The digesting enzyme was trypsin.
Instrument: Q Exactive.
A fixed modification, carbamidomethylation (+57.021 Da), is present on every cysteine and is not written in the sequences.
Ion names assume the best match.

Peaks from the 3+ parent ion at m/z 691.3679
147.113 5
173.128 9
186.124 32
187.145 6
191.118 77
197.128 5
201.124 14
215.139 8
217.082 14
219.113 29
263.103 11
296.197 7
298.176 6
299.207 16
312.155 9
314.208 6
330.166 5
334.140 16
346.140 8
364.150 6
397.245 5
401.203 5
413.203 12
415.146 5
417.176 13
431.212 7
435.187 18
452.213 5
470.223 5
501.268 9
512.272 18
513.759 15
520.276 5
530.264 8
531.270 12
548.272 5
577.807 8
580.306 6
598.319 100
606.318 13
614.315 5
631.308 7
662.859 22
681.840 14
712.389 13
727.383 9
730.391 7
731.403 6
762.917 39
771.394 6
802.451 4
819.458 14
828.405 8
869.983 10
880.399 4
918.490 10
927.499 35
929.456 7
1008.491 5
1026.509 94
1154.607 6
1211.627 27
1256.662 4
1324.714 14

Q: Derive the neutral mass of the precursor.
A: Taking the proton mass 1.00728 off the m/z and then multiplying by 3 gives 2071.082 Da.

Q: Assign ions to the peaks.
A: {"y1 +K": 147.113, "y4 +PQE": 501.268, "y5 +P": 598.319, "y7 +TE": 828.405, "y8 +T": 929.456, "y9 +P": 1026.509, "y9++": 513.759, "y10 +K": 1154.607, "y10++": 577.807, "y11 +G": 1211.627, "y11++": 606.318, "y12 +I": 1324.714, "y12++": 662.859, "y13++ +V": 712.389, "y14++ +T": 762.917, "y15++ +L": 819.458, "y16++ +T": 869.983, "y17++ +D": 927.499, "b2 +AF": 219.113, "b3 +D": 334.140, "b4 +T": 435.187, "b5 +L": 548.272, "b9": 918.490, "y5-H2O": 580.306, "y9-H2O": 1008.491, "b4-H2O": 417.176, "b5-H2O": 530.264, "b6-H2O": 631.308, "a2": 191.118, "a5": 520.276, "internal TV-CO": 173.128, "internal GK": 186.124, "internal TL-CO": 187.145, "internal TL-H2O": 197.128, "internal TV": 201.124, "internal TL": 215.139, "internal DT": 217.082, "internal FD": 263.103, "internal LTV-H2O": 296.197, "internal IGK": 299.207, "internal DTL-H2O": 312.155, "internal LTV": 314.208, "internal DTL": 330.166, "internal FDT-H2O": 346.140, "internal FDT": 364.150, "internal DTLT": 431.212, "internal EPPQ": 452.213}

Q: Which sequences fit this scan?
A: {"AFDTLTVIGKPTTEPPQEK": "99%"}

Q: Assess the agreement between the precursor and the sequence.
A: Using the theoretical m/z of 691.3685, one obtains an error of -0.9 ppm.

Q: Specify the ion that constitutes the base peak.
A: The peak at m/z 598.319 belongs to y5, i.e. the last 5 residues (PPQEK), charge 1+.

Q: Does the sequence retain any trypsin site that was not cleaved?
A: No.